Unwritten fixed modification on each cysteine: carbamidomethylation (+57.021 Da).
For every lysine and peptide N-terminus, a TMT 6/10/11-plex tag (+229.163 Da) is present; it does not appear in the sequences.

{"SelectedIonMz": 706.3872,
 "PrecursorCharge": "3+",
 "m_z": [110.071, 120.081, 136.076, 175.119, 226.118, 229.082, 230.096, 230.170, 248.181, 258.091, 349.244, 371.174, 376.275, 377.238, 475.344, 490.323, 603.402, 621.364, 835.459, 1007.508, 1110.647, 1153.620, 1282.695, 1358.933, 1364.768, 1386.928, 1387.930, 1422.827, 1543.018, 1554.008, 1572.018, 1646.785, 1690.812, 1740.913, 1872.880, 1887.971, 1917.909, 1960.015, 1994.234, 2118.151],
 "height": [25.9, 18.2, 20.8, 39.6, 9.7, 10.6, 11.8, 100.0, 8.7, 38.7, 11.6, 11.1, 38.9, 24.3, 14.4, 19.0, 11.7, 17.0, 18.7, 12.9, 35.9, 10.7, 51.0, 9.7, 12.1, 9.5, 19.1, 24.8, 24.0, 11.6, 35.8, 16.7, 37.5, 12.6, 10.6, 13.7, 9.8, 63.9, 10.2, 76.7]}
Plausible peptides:
- FLMVDGDKVATGSYR, very strong, 99%
PTMs: only the fixed ones | Calculated mass: 2116.1393 Da | Mass error: +0.2 ppm | Bond coverage: 7 of 14 | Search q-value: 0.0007 | Protein: Protein FAM83F (FAM83F, Q8NEG4) | Location: 246-260 | Species: Homo sapiens | Precursor neutral mass: 2116.140 Da
Interpreted peaks: imm. F 120.08, imm. Y 136.08, y1 175.12, intact tag 230.17, a1 349.24, b1 377.24, b2 490.32, b3 621.36, b5 835.46, b7 1007.51, y8 1110.65, y10 1282.70, b8 1364.77, y14 1740.91

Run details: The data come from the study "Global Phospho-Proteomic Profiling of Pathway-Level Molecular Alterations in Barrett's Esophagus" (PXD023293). The biological source of the sample is Homo sapiens. Digestion was done with trypsin. Acquired on Q Exactive HF-X. The software merged each recognised isotope cluster into one peak at charge 1.